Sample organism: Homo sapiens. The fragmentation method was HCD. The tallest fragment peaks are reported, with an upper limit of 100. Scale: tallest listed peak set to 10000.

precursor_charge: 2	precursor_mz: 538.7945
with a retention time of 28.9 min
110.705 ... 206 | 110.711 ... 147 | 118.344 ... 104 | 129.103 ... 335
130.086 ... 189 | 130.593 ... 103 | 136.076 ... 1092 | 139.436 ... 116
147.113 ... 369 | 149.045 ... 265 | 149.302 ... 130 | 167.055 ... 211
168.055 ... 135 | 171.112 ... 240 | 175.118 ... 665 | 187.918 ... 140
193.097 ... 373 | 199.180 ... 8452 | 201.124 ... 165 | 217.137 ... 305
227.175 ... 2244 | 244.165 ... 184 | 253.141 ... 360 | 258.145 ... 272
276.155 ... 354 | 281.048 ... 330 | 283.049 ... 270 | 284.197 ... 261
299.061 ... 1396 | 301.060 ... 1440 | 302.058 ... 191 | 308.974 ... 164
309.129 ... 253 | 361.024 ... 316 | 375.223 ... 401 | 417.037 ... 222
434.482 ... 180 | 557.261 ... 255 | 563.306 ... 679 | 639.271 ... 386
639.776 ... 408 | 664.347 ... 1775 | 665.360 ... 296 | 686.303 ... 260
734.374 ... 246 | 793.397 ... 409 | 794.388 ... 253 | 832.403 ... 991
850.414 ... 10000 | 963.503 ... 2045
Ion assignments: {"147.113": "y1+", "276.155": "y2+", "375.223": "y3+", "563.306": "y5+", "664.347": "y6+", "793.397": "y7+", "850.414": "y8+", "963.503": "y9+", "227.175": "b2+", "284.197": "b3+", "129.103": "y1-H2O+", "130.086": "y1-NH3+", "258.145": "y2-H2O+", "832.403": "y8-H2O+", "199.180": "a2+", "171.112": "int. LG", "201.124": "int. TV"}
Call: ILGETSTVEK (confidence 99%)
Molecular formula: C46H81N11O18
Calculated monoisotopic mass: 1075.5761 Da
Share of listed intensity explained: 72%
Bonds covered: 8 of 9
Organism: Homo sapiens
Measured neutral mass: 1075.574 Da
Order not fixed by the main ion series: S6-T7